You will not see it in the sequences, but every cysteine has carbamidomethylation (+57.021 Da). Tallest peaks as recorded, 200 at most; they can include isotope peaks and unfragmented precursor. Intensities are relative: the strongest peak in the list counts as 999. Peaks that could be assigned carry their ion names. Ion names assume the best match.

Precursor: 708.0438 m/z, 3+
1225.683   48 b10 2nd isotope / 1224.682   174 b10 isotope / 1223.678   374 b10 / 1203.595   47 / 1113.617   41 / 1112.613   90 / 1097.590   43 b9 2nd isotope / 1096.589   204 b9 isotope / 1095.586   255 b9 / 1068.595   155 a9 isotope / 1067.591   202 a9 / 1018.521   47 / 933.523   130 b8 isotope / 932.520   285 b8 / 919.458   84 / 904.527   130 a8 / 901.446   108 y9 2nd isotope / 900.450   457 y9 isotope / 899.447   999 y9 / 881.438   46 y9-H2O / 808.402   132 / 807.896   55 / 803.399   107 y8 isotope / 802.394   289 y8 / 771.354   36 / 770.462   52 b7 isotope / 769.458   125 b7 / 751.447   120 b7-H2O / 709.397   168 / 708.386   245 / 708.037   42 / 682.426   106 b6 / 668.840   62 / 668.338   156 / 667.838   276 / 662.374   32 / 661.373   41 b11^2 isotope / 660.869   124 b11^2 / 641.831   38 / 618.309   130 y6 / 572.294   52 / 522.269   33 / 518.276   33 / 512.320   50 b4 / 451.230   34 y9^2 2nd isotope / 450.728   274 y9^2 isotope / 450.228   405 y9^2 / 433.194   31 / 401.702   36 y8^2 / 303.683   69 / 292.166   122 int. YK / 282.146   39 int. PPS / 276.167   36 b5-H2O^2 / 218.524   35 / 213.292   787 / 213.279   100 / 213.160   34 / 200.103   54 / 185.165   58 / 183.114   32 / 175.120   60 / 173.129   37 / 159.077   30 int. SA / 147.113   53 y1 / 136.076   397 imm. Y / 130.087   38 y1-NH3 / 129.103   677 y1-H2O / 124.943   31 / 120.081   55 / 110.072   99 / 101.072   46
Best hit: RLLEGLSYYKPPSPSSAEK
ID confidence: 99%
Elemental formula: C96H152N24O30 | Calculated monoisotopic mass: 2121.1106 Da | Precursor error: -0.5 ppm | Protein match: Nucleoporin NUP188 (NUP188, Q5SRE5) | Residues: 42-60 | Organism: Homo sapiens | Order taken from the database: R1-E4, G5-L6, P12-S13, P14-E18

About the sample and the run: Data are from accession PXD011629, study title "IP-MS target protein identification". Conditions of this sample: material: SDS-PAGE gel band of immunoprecipitate; treatment: immunoprecipitation with monoclonal antibody; extract: antibody pull-down, in-gel digest. Proteins were proteolysed with trypsin. How were the ions fragmented? By HCD.